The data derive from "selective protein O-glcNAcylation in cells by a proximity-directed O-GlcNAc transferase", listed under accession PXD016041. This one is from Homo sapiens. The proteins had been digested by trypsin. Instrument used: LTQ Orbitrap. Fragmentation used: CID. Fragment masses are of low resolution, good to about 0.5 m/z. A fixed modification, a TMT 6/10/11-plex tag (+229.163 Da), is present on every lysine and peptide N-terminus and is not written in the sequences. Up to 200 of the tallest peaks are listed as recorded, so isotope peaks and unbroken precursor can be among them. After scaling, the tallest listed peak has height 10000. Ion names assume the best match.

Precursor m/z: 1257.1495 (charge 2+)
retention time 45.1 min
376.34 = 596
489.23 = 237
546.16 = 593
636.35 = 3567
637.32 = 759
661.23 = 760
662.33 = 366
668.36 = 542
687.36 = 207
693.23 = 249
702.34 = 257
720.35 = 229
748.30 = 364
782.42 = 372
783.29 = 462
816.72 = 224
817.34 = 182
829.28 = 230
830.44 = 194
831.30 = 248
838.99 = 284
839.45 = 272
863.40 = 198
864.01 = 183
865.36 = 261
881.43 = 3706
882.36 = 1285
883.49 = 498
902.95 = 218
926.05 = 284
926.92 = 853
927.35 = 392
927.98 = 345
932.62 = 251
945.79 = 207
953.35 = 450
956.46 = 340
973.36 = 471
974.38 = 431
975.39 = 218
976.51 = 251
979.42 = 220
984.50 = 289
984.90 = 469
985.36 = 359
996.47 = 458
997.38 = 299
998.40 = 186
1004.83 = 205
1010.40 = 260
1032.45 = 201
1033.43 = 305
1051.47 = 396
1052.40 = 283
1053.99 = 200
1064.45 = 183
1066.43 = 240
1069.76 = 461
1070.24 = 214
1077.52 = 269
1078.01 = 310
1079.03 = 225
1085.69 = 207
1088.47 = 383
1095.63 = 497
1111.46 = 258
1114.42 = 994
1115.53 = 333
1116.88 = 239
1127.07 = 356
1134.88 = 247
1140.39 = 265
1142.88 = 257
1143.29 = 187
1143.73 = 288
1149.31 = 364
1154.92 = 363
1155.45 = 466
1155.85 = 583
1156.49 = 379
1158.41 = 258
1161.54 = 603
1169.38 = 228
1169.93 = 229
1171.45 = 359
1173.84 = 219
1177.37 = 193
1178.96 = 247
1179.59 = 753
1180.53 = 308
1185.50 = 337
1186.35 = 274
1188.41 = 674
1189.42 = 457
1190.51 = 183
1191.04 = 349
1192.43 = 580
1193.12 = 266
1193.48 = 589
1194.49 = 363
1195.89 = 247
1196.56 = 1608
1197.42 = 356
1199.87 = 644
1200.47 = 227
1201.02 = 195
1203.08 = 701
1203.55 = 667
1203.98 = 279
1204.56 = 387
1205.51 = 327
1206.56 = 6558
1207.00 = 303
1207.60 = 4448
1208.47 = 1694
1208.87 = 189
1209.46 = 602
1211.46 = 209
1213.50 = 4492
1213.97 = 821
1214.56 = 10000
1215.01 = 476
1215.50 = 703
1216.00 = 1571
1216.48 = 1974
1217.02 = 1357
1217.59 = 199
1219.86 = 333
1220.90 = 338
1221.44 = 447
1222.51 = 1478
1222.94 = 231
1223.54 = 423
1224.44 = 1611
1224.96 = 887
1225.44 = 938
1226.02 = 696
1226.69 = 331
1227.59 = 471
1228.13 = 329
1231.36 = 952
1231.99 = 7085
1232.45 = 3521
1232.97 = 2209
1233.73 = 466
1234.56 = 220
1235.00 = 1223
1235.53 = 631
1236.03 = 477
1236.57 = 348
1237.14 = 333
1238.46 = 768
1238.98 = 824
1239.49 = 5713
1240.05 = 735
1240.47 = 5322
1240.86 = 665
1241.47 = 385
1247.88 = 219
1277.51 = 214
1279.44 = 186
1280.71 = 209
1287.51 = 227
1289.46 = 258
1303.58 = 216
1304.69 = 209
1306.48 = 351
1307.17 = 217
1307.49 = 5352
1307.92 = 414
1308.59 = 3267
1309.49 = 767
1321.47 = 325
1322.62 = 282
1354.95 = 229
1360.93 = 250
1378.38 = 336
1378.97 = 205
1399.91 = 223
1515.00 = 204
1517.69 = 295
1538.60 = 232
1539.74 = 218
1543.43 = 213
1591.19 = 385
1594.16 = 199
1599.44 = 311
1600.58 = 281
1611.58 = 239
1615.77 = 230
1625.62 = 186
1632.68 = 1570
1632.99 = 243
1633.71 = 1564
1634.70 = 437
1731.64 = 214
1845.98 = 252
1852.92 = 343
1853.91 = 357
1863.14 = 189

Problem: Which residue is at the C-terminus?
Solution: K, that is, lysine.

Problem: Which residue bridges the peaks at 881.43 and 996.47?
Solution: A difference of 115.04 is observed; it matches aspartate (D), residue mass 115.03.

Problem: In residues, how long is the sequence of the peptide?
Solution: The peptide is 17 residues long.

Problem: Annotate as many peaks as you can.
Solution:
668.36,y3
782.42,y4
881.43,y5
996.47,y6
1206.56,y8
1852.92,y12
926.92,y12(2+)
1114.42,y16(2+)
546.16,b4
748.30,b6
1192.43,b8
1307.49,b9
1517.69,b11
1632.68,b12
1845.98,b14
1303.58,y9-18
817.34,b7-18
882.36,y5 13C
997.38,y6 13C
1304.69,y9-18 13C
1853.91,y12 13C

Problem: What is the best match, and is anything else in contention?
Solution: GGSDDSSKDPIDVNYEK
Confidence in the match: confident, 99%

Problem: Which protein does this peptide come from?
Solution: Poly [ADP-ribose] polymerase 1 (PARP1, P09874), residues 780 to 796.

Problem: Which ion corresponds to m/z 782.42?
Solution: For m/z 782.42, the assignment is y4: the last 4 residues (NYEK), charge 1+.

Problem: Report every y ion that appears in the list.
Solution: y3, y4, y5, y6, y8, y12 and y16.